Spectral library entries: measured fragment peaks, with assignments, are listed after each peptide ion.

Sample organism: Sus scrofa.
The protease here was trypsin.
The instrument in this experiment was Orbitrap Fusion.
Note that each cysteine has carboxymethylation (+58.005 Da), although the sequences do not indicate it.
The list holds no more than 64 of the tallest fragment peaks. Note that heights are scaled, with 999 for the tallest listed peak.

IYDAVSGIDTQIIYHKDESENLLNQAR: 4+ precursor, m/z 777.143
159.076  80 <int(DA-CO)>; 173.495  999; 175.119  78 <y1>; 187.071  122 <int(DA)>; 249.160  730 <a2>
277.155  177 <b2>; 279.098  132 <int(YD)>; 286.141  166 <int(DAV)>; 350.136  190 <int(YDA)>; 373.171  113 <int(KDE)>
392.183  362 <b3>; 421.208  79; 449.199  99; 463.220  174 <b4>; 488.259  205 <y4>
601.343  240 <y5>; 603.922  78; 608.258  107; 610.286  192; 611.305  85
620.908  131; 622.936  137; 714.425  79 <y6>; 721.849  116; 768.871  87 <y13-NH3²⁺>
773.639  87; 820.096  113; 820.415  186; 828.470  79 <y7>; 829.463  101
840.053  190; 840.399  143; 843.423  134; 848.764  397 <y22³⁺>; 849.096  720 <y22³⁺ 13C>
850.086  86; 858.920  234 <y14²⁺>; 859.419  282 <y14²⁺ 13C>; 881.784  138 <y23³⁺>; 882.774  116
905.797  133; 906.443  138; 914.928  158; 915.443  279; 922.445  91
943.810  174 <y25³⁺>; 972.002  176 <y16²⁺>; 994.494  234; 998.830  125; 1035.523  104
1044.542  90 <y9>; 1077.500  120; 1078.525  148; 1086.553  205 <y18²⁺>; 1136.062  120
1144.071  485 <y19²⁺>; 1200.610  120 <y20²⁺>; 1201.596  100; 1229.124  242 <y21²⁺>; 1229.619  398 <y21²⁺ 13C>
1264.623  112; 1272.637  663 <y22²⁺>; 1288.598  97; 1416.725  86 <y12>
Posterior probability: 0.99

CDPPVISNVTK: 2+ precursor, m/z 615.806
129.101  22 <y1-H2O>; 134.026  14 <a1>; 136.074  12; 147.112  25 <y1>; 169.132  18 <int(PV-CO)>
173.496  42; 197.127  15 <int(PV)>; 231.042  41; 248.160  32 <y2>; 249.053  39 <a2>
259.038  20 <b2-H2O>; 266.186  10; 277.048  114 <b2>; 294.180  27 <int(PPV)>; 335.189  10
356.093  12 <b3-H2O>; 374.101  13 <b3>; 407.264  18 <int(PPVI)>; 429.258  119 <y8²⁺>; 461.270  10 <y4>
468.781  17 <y9-H2O²⁺>; 471.154  14 <b4>; 477.785  999 <y9²⁺>; 534.252  24; 548.303  60 <y5>
583.981  11; 588.241  26; 588.491  44; 596.252  12; 607.268  12
608.342  18 <int(PPVISN)>; 610.352  14 <int(PVISNV)>; 628.340  15; 661.389  85 <y6>; 683.310  12 <b6>
699.855  24; 707.408  35; 749.390  11; 760.455  44 <y7>; 808.453  20
857.509  251 <y8>; 954.563  81 <y9>
Posterior probability: 0.99

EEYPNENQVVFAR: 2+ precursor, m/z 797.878
136.075  367 <Y immonium>; 173.460  181; 173.469  929; 173.506  181; 175.118  150 <y1>
198.439  55; 202.082  71; 212.103  147 <int(PN)>; 213.087  54; 227.101  111
231.097  136 <a2>; 241.082  190 <b2-H2O>; 246.154  94 <y2>; 259.093  527 <b2>; 263.607  54
272.333  56; 341.146  161 <int(PNE)>; 342.132  85; 353.426  61; 393.224  354 <y3>
406.218  57; 480.354  102; 480.510  87; 492.294  326 <y4>; 570.278  60
578.795  179 <y10-NH3²⁺>; 579.290  161; 581.113  71; 583.256  105; 587.305  893 <y10²⁺>
591.361  149 <y5>; 659.803  240; 660.323  68 <y11-NH3²⁺>; 668.838  346 <y11²⁺>; 669.341  432 <y11²⁺ 13C>
669.829  109; 680.316  71; 696.337  112; 696.846  113; 697.344  465
698.337  144; 719.417  89 <y6>; 720.432  101; 725.793  239; 734.797  125
789.843  451; 809.421  132; 810.421  334; 833.462  358 <y7>; 871.445  109
923.493  167; 924.512  84; 962.508  268 <y8>; 1076.547  294 <y9>; 1087.529  71
1156.567  101 <y10-NH3>; 1166.574  102; 1167.592  222; 1173.601  940 <y10>; 1174.604  999 <y10 13C>
1337.644  117; 1393.667  122
Posterior probability: 0.99